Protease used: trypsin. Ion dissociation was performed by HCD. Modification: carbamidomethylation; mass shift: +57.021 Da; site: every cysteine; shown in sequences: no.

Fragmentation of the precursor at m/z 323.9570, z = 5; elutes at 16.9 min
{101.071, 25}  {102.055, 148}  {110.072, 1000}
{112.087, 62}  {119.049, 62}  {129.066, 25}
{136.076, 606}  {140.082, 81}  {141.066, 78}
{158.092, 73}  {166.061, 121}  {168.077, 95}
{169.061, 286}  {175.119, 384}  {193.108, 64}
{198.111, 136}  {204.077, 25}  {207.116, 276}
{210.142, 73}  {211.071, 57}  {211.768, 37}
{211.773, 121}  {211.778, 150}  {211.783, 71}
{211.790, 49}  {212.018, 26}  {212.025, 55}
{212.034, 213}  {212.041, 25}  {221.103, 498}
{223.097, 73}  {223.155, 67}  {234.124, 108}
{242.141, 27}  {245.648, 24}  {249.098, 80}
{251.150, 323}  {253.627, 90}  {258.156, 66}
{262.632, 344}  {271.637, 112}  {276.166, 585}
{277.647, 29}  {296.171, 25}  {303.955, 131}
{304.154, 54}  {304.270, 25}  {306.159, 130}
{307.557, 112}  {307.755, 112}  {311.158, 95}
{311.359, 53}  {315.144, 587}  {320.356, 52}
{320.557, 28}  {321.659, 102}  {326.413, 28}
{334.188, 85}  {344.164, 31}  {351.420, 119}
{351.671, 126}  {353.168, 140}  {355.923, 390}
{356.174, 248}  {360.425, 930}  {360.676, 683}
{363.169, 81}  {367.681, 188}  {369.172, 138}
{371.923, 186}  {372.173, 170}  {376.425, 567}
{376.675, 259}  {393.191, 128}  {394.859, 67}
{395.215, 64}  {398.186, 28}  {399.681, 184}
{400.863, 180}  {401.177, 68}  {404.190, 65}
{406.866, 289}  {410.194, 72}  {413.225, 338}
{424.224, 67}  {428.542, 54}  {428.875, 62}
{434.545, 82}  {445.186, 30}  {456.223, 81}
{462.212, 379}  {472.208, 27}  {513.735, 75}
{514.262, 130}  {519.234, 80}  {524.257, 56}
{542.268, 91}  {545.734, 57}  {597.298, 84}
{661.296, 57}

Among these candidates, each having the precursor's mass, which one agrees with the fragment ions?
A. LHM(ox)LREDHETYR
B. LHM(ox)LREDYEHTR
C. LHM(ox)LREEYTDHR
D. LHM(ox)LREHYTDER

(B)

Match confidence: good
Fragment ions: 110.072: imm. H, 136.076: imm. Y, 276.166: y2+, 175.119: y1+, 262.632: y4-H2O++, 413.225: y3+, 251.150: b2+, 406.866: y9+++, 207.116: y3++, 102.055: imm. E, 353.168: y5++, 369.172: y8+++, 198.111: y3-H2O++, 514.262: internal LRED, 271.637: y4++, 311.158: parent-CH4SO^5, 542.268: y4+, 334.188: b5++, 456.223: b7++, 158.092: y1-NH3+, 401.177: internal RED, 223.155: a2+, 258.156: y2-H2O+, 395.215: y3-H2O+, 112.087: imm. R-NH3, 524.257: y4-H2O+, 311.359: parent-CH4SO^5 isotope, 320.356: parent-H2O^5, 344.164: y5-H2O++, 320.557: parent-H2O^5 isotope, 398.186: b3+